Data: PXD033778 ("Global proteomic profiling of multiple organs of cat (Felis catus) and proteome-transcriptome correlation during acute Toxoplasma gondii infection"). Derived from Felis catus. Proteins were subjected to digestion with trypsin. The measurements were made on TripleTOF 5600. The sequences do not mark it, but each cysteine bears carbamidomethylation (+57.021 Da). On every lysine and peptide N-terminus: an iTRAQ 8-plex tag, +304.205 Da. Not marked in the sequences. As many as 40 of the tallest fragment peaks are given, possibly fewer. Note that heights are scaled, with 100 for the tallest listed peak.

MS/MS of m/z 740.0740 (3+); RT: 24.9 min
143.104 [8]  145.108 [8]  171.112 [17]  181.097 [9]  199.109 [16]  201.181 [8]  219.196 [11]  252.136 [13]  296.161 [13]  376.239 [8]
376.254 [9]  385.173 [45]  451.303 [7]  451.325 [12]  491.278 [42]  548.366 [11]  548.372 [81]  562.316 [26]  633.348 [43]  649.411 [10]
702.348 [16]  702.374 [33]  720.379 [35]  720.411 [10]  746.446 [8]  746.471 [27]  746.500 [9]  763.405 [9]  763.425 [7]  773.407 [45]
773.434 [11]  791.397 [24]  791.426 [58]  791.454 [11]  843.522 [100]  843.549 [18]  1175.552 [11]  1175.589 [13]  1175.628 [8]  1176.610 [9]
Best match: ADAASAPTADVTPPTPK
Confidence: firm
Mods: only the fixed ones | Calculated monoisotopic mass: 2217.2102 Da | Bonds covered: 12 of 16 | Source protein: PDZ GRASP-type domain-containing protein (GORASP2, A0ABI7YVC2) | Protein's organism: Felis catus
Assignments: y1 at 451.325 | y2 at 548.372 | y3 at 649.411 | y4 at 746.471 | y5 at 843.522 | b1 at 376.254 | b2 at 491.278 | b3 at 562.316 | b4 at 633.348 | b5 at 720.379 | b6 at 791.426 | b10 at 1175.589 | b5-H2O at 702.374 | b6-H2O at 773.407 | a6 at 763.425 | int. PT-CO at 171.112 | int. PT-H2O at 181.097 | int. PT at 199.109 | int. TPP at 296.161 | int. PTAD at 385.173